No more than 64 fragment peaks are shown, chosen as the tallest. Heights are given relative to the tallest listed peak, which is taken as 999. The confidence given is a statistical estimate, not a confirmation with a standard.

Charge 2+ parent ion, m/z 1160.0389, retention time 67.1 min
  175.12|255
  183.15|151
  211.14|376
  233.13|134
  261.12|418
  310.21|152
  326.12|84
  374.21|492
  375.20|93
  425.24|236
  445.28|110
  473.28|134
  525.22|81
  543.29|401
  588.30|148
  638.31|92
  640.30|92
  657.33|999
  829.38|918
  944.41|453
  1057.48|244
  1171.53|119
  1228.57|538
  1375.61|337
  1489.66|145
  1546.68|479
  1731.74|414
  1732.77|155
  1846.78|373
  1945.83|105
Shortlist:
#1 YPLVDGQGNFGNIDGDNPAAER | 99%
PTMs: none; Formula: C99H147N29O36; Share of listed intensity explained: 95%; Bonds covered: 16 of 21; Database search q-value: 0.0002; Order not shown by the fragments: Y1-P2, G6-Q7, G15-D16, P18-A19, A20-E21
Identified fragments:
175.12: y1
183.15: int(PL-CO)
211.14: int(PL)
233.13: a2
261.12: b2
310.21: int(PLV)
374.21: b3
375.20: y3
425.24: int(PLVD)
445.28: a4
473.28: b4
543.29: y5
588.30: b5
640.30: y6-NH3
657.33: y6
829.38: y8
944.41: y9
1057.48: y10
1171.53: y11
1228.57: y12
1375.61: y13
1489.66: y14
1546.68: y15
1731.74: y17
1846.78: y18
1945.83: y19

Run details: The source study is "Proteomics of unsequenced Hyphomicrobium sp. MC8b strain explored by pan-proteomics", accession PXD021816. Sample organism: Hyphomicrobium sp. MC8b. Sample conditions: strain: MC8b; material: cells; medium: mineral minimal medium; time: exponential phase; genome: PRJEB40967. Cleaved with trypsin. Instrument | Q Exactive HF.